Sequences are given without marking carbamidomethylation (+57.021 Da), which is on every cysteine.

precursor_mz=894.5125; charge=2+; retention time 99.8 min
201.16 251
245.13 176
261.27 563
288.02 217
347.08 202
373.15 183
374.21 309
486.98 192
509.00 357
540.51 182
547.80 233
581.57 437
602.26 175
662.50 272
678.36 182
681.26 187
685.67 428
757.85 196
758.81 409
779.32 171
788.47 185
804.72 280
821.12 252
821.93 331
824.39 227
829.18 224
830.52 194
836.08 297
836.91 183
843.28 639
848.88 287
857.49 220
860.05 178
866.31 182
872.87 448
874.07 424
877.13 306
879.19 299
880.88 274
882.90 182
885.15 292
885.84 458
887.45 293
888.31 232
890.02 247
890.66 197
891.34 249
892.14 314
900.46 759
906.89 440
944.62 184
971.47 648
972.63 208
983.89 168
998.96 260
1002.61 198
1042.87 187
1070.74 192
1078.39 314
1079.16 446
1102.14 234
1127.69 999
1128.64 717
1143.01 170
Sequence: IFIMGVGVAGLQAIATAR (near certain, 99%)
PTMs: none
Explained intensity: 30%
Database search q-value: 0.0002
Observed mass: 1787.010 Da
Order taken from the database: I1-F2, M4-V6, L11-Q12, A13-A15, T16-R18
Assigned peaks: 1127.69 = y_12, 900.46 = y_9, 1128.64 = y_12 M+1, 971.47 = y_10, 843.28 = y_8, 261.27 = b_2, 885.84 = precursor-H2O²⁺, 374.21 = b_3, 972.63 = y_10 M+1, 347.08 = y_3, 1070.74 = y_11, 602.26 = y_6

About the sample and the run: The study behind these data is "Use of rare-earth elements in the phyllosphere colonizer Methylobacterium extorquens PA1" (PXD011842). The sample under study is from Methylorubrum extorquens PA1. Sample conditions: strain: PA1; material: bacterial cells; setting: in planta (Arabidopsis thaliana phyllosphere). The digestion used trypsin. MS/MS on Orbitrap Fusion, fragmentation by HCD. Fragment m/z values are accurate only to about 0.5.